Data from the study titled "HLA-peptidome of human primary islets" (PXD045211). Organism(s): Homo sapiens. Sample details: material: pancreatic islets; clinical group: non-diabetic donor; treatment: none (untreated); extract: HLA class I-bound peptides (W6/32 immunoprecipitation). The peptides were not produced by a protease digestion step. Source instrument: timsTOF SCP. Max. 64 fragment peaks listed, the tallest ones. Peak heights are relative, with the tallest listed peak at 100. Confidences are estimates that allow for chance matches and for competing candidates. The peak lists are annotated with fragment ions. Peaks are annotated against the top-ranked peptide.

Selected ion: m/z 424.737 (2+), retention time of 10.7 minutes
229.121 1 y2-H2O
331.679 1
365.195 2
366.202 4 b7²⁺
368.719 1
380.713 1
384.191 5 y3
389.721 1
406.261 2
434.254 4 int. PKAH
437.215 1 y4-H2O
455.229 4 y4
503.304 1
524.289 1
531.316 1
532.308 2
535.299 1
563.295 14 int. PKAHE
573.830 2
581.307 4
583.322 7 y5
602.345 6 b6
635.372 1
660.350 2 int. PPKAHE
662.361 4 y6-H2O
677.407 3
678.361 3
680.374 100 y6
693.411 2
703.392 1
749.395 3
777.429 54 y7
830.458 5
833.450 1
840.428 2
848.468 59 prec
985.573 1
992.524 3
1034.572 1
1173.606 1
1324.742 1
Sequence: APPKAHEV, 99%
Formula: C38H61N11O11
Share of listed intensity explained: 84%
Backbone bonds with an ion: 7 of 7
Order not shown by the fragments: none